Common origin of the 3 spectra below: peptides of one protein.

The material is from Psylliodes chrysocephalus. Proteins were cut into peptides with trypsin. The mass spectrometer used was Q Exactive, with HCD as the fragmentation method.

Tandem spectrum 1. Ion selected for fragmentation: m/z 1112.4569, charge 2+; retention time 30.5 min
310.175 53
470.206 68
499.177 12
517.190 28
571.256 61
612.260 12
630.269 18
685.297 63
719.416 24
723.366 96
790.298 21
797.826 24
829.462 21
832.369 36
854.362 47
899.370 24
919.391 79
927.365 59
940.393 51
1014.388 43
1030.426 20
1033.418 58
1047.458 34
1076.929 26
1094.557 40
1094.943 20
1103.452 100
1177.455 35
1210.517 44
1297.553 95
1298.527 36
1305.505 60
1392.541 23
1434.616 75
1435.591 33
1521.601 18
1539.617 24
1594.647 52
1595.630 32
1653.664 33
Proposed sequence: ASGEGDLC(+57.02)HSYQSFNTC(+57.02)YK
Est. probability: 0.99
Labelled peaks: y(2) = 310.18 | y(3) = 470.21 | b(6)-H2O = 499.18 | b(6) = 517.19 | y(4) = 571.26 | b(7)-H2O = 612.26 | b(7) = 630.27 | y(5) = 685.30 | b(8) = 790.30 | y(12)²⁺ = 797.83 | y(6) = 832.37 | y(13)²⁺ = 854.36 | a(9) = 899.37 | y(7) = 919.39 | b(9) = 927.37 | y(15)²⁺ = 940.39 | b(10) = 1014.39 | y(8)-NH3 = 1030.43 | y(17)²⁺ = 1033.42 | y(8) = 1047.46 | y(18)²⁺ = 1076.93 | p-H2O²⁺ = 1103.45 | b(11) = 1177.46 | y(9) = 1210.52 | y(10) = 1297.55 | b(12) = 1305.51 | b(13) = 1392.54 | y(11) = 1434.62 | b(14)-H2O = 1521.60 | b(14) = 1539.62 | y(12) = 1594.65 | b(15) = 1653.66

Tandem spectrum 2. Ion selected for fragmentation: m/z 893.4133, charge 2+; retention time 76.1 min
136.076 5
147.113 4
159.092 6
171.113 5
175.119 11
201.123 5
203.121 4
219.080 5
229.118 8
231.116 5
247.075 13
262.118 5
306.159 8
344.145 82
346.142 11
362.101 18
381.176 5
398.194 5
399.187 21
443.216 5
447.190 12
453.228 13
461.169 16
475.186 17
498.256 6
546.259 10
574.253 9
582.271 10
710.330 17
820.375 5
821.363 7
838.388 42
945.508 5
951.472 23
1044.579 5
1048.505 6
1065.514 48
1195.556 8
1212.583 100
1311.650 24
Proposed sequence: LDDMVFNIQQEFMR
Est. probability: 0.90
Labelled peaks: y(1) = 175.12 | a(2) = 201.12 | int MV-CO = 203.12 | int DM-CO = 219.08 | b(2) = 229.12 | int MV = 231.12 | int DM = 247.08 | int FN = 262.12 | y(2) = 306.16 | b(3) = 344.15 | int DMV = 346.14 | int DDM = 362.10 | a(4) = 447.19 | y(3) = 453.23 | int DDMV = 461.17 | b(4) = 475.19 | a(5) = 546.26 | b(5) = 574.25 | y(4) = 582.27 | y(5) = 710.33 | y(6)-H2O = 820.38 | y(6)-NH3 = 821.36 | y(6) = 838.39 | y(7) = 951.47 | y(8) = 1065.51 | y(9)-NH3 = 1195.56 | y(9) = 1212.58 | y(10) = 1311.65

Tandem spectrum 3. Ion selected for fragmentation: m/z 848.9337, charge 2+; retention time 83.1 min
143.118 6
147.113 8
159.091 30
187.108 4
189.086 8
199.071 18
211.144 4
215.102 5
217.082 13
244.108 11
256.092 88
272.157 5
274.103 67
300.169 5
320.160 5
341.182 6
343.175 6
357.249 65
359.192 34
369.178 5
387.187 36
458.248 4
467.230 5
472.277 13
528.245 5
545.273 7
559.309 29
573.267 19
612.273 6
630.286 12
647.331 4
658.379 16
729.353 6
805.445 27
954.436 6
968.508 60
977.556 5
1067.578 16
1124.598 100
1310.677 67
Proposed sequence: DTGLWGVYFVSDPLK
Est. probability: 0.99
Labelled peaks: y(1) = 147.11 | W immonium = 159.09 | int VS = 187.11 | a(2) = 189.09 | b(2)-H2O = 199.07 | int PL = 211.14 | b(2) = 217.08 | int WG = 244.11 | b(3)-H2O = 256.09 | b(3) = 274.10 | int LW = 300.17 | int GVY = 320.16 | int WGV = 343.18 | y(3) = 357.25 | a(4) = 359.19 | b(4)-H2O = 369.18 | b(4) = 387.19 | int GVYF = 467.23 | y(4) = 472.28 | a(5) = 545.27 | y(5) = 559.31 | b(5) = 573.27 | b(6)-H2O = 612.27 | b(6) = 630.29 | y(11)-NH3²⁺ = 647.33 | y(6) = 658.38 | b(7) = 729.35 | y(7) = 805.45 | y(8) = 968.51 | y(9) = 1067.58 | y(10) = 1124.60 | y(11) = 1310.68

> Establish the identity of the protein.
Mitochondrial-processing peptidase subunit beta (PSYICH_LOCUS8300, A0A9P0CSJ0).

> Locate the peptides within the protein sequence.
ASGEGDLCHSYQSFNTCYK (329-347), DTGLWGVYFVSDPLK (348-362), LDDMVFNIQQEFMR (363-376).

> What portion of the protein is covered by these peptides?
They account for 48 of the protein's 430 residues (11%).